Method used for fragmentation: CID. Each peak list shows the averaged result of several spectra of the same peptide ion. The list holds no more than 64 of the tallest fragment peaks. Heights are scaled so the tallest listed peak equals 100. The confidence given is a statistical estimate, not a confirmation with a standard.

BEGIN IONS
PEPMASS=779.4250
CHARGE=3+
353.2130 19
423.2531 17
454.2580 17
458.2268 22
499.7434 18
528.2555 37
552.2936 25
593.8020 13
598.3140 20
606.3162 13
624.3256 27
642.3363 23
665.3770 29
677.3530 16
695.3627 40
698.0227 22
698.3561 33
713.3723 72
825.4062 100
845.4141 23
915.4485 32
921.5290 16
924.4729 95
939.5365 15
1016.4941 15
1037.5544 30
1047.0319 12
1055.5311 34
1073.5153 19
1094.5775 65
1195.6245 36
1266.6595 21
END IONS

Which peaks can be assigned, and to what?
423.25  y3 +LYK
552.29  y4 +E
665.38  y5 +L
825.41  y6 +C[Carbamidomethyl]
924.47  y7 +V
1037.55  y8 +L
1094.58  y9 +G
1195.62  y10 +T
598.31  y10++
1266.66  y11 +A
1055.53  y20++
939.54  b10
921.53  b10-H2O
353.21  internal PAIA
454.26  internal PAIAT

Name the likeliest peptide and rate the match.
IIPAIATSTAMATGLVC[Carbamidomethyl]LELYK
Match confidence: 0.99